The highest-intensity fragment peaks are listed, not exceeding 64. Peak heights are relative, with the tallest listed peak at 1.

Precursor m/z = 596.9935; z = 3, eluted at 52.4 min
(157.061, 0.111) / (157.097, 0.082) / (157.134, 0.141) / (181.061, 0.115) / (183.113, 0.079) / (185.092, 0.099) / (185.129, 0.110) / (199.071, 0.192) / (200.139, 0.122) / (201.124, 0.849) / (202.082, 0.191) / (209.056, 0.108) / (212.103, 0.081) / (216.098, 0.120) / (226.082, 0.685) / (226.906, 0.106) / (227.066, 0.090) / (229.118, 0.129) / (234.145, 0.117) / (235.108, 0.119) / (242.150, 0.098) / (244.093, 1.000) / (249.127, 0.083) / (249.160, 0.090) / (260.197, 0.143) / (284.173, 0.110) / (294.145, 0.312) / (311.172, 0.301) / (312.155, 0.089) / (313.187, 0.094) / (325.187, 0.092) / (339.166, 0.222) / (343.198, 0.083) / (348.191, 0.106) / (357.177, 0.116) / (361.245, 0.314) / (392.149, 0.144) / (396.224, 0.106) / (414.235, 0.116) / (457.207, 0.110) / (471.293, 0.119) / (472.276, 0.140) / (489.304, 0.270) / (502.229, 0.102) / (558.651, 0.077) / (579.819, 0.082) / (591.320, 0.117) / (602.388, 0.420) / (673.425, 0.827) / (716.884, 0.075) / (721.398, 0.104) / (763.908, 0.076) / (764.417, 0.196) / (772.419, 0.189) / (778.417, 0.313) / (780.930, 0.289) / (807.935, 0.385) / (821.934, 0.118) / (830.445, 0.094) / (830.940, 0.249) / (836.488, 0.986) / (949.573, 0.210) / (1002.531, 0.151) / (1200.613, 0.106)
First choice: DIM(diox)LIRLDRPVSNSK
Posterior probability: 0.90
Modifications: dioxidation on M3
Calculated monoisotopic mass: 1787.9564 Da
Bonds covered: 8 of 14
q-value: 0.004
Neutral mass: 1787.959 Da
Assigned peaks: 234.145 -> y2; 348.191 -> y3; 780.930 -> y13++; 558.651 -> y14+++; 229.118 -> b2; 392.149 -> b3; 1002.531 -> b8; 579.819 -> b9++; 721.398 -> b12++; 778.417 -> b13++; 821.934 -> b14++; 772.419 -> y13-NH3++; 201.124 -> a2; 591.320 -> prec-NH3+++

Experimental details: Cleavage enzyme: trypsin. Instrument used: Orbitrap Exploris 480. Fragmentation used: HCD.